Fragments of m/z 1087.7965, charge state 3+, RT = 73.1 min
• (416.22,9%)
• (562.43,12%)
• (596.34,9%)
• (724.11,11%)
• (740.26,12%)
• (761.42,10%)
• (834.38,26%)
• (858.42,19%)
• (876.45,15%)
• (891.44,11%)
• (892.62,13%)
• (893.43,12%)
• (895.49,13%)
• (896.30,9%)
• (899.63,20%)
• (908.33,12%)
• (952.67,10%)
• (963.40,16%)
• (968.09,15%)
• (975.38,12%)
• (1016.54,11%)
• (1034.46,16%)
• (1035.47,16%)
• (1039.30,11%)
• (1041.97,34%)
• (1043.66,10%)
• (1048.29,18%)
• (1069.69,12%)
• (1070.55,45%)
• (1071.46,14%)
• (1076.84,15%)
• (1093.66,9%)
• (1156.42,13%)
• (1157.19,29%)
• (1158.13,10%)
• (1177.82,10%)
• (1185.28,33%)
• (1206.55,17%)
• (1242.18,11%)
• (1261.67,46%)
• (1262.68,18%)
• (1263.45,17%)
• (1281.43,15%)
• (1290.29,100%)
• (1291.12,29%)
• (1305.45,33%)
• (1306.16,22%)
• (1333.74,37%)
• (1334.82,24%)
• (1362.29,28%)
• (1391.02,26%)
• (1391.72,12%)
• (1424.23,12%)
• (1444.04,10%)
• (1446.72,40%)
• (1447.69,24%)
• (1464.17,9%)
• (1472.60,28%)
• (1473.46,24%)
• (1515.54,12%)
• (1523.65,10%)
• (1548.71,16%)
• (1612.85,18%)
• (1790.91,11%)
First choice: ASC(cam)YNSPLGC(cam)C(cam)SDGK(cam)TPSLDAEGSNC(cam)PATK
Confidence in the match: speculative, 35%
Observed mass: 3260.368 Da
Fragment assignments: 416.22 y4, 834.38 y8, 963.40 y9, 1034.46 y10, 1446.72 y14, 724.11 y14^2+, 895.49 y17^2+, 1076.84 y20^2+, 1156.42 y21^2+, 1185.28 y22^2+, 1290.29 y24^2+, 1333.74 y25^2+, 1391.02 y26^2+, 1035.47 y28^3+, 596.34 b5, 908.33 b16^2+, 1016.54 y10-H2O, 876.45 b8-NH3, 899.63 b16-H2O^2+, 1447.69 y14 isotope

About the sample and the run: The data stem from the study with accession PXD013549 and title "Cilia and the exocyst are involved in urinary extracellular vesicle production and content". Sample organism: Canis lupus familiaris. Sample details: strain: MDCK; material: extracellular vesicles from conditioned medium; medium: MEM with 5% exosome-depleted FBS; extract: ultracentrifugation pellet, tryptic digest. The protease used was trypsin. Spectra were acquired on LTQ Orbitrap Elite. Fragment m/z values are accurate only to about 0.5.